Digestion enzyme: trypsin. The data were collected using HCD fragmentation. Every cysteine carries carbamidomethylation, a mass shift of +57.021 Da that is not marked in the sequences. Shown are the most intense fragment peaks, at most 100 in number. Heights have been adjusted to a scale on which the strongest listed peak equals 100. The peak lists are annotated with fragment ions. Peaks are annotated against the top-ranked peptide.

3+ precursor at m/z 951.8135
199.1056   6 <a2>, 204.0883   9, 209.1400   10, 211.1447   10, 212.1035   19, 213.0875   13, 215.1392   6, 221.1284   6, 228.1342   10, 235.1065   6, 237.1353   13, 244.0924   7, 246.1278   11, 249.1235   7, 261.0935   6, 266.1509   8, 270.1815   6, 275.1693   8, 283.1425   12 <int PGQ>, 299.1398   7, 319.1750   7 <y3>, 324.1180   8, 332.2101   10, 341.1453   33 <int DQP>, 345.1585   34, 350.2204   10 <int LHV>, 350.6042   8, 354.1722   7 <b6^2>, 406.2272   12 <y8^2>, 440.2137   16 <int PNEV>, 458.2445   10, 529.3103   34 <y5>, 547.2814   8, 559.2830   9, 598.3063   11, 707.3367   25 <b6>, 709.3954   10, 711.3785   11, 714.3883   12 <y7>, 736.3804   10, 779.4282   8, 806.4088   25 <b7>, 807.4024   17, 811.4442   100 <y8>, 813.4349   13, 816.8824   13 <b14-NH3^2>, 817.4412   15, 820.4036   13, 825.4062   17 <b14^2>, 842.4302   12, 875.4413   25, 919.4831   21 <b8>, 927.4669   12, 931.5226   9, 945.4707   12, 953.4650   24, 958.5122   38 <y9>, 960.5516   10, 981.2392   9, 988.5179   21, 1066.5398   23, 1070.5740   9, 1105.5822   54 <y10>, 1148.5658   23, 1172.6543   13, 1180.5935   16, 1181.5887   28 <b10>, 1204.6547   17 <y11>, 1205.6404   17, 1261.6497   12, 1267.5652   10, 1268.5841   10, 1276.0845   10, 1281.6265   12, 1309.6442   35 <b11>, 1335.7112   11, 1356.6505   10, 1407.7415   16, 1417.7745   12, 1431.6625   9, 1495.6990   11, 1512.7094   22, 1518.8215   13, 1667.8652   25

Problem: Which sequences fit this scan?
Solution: PETELHVIFDQPNEVFFPGQPISGR, probability 99%

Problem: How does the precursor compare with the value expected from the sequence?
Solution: Since the calculated m/z is 951.8117, the error works out to +1.9 ppm.

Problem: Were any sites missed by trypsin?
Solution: No site was missed.